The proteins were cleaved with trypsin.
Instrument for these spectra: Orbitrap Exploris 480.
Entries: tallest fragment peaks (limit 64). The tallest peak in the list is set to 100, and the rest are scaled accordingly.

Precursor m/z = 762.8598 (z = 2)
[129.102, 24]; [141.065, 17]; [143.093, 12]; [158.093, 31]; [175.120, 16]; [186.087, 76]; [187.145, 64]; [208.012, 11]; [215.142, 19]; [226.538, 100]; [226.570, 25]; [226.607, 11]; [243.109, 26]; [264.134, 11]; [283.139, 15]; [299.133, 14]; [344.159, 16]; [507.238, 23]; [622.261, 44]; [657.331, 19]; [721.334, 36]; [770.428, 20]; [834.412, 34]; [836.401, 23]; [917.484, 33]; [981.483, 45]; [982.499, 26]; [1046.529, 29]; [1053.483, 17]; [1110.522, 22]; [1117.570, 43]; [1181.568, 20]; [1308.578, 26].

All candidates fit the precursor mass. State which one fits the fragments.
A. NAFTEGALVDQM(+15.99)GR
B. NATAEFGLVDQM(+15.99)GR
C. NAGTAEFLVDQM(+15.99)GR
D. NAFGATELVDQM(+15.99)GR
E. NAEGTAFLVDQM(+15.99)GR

The answer is C, NAGTAEFLVDQM(+15.99)GR.

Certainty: 0.99
Ion assignments: y1 = 175.120, y4 = 507.238, y5 = 622.261, y6 = 721.334, y7 = 834.412, y8 = 981.483, y9 = 1110.522, y10 = 1181.568, b2 = 186.087, b3 = 243.109, b4 = 344.159, y6-CH4SO = 657.331, y8-CH4SO = 917.484, y9-CH4SO = 1046.529, y10-CH4SO = 1117.570, a2 = 158.093